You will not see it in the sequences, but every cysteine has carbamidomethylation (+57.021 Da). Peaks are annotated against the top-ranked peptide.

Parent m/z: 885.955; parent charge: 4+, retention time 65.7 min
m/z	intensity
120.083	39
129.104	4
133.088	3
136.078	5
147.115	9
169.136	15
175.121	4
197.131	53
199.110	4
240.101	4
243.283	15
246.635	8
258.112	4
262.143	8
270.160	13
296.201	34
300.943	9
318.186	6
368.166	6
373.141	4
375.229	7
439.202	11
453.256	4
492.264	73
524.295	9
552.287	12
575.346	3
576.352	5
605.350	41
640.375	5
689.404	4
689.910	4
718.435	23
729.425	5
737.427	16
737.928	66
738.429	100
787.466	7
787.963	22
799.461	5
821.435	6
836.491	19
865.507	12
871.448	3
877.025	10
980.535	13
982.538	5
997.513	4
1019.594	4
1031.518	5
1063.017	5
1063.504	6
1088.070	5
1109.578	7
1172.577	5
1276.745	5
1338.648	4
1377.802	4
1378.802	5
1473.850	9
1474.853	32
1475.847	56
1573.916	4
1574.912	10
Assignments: 175.121 [y1+]; 492.264 [y4+]; 246.635 [y4++]; 605.350 [y5+]; 718.435 [y6+]; 865.507 [y7+]; 980.535 [y8+]; 1109.578 [y9+]; 318.186 [b3+]; 552.287 [b5+]; 821.435 [b8+]; 1031.518 [b20++]; 1088.070 [b21++]; 1338.648 [b25++]; 524.295 [a5+]; 368.166 [internal GFY]; 373.141 [internal QED]; 439.202 [internal GFYA]; 120.083 [immonium F]; 136.078 [immonium Y]
Sequence: LGFYAPTAGQEASQLATHFALEQEDFILPGYR (probable, 90%)
Calculated monoisotopic mass: 3539.7361 Da
Explained intensity: 32%
Bond coverage: 12 of 31
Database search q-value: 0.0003
Protein: Pyruvate dehydrogenase E1 component subunit alpha (pdhA, A0A1D2LH44)
Protein positions: 75-106
Observed mass: 3539.791 Da

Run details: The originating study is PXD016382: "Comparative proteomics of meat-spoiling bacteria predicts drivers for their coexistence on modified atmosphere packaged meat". The sample: material: bacterial cells; medium: meat simulation medium; time: exponential growth phase. The digesting enzyme was trypsin. Fragmentation: HCD; instrument: Q Exactive HF-X.